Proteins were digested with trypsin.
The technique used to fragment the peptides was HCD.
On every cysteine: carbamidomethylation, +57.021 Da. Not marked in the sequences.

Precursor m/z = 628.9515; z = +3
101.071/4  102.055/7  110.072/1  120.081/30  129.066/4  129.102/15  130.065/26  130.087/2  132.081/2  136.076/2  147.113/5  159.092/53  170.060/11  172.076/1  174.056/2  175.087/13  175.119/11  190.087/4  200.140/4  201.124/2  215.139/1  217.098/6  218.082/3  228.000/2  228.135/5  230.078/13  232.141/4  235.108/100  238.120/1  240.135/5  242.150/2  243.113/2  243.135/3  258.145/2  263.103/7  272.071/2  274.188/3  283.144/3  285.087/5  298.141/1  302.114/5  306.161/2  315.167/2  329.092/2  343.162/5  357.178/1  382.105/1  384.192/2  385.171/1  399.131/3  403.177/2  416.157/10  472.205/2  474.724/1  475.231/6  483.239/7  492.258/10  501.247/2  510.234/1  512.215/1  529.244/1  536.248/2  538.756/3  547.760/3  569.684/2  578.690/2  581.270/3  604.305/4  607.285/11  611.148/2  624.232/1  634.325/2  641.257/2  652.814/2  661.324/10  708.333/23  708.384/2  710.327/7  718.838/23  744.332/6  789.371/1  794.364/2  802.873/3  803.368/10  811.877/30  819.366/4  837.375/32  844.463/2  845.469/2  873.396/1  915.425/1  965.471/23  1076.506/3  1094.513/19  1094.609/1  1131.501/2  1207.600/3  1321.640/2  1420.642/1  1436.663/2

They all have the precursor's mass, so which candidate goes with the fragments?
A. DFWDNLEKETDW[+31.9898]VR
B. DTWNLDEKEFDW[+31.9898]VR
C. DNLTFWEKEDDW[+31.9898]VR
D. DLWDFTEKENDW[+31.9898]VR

Answer: A, DFWDNLEKETDW[+31.9898]VR.

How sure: good
Marked peaks: imm(E) 102.06, imm(F) 120.08, imm(W) 159.09, y1 175.12, int NL-28 200.14, int LE-28 215.14, int NL 228.14, int DN 230.08, a2 235.11, y3-17^2 238.12, int EK-18 240.14, int LE 243.14, int EK 258.15, b2 263.10, y2 274.19, int WD 302.11, int DNL 343.16, int NLE 357.18, int WDN 416.16, int DNLE 472.21, y7-17^2 474.72, y3-17 475.23, y7^2 483.24, y3 492.26, int WDNL 529.24, y8-18^2 538.76, y8^2 547.76, y9^2 604.31, y4 607.29, y10-17^2 652.81, y10^2 661.32, y5 708.33, y11-17^2 710.33, y11^2 718.84, y12-18^2 802.87, y12-17^2 803.37, y12^2 811.88, y6-18 819.37, y6 837.38, y7 965.47, y8-18 1076.51, y8 1094.51, y9 1207.60, y10 1321.64, y11 1436.66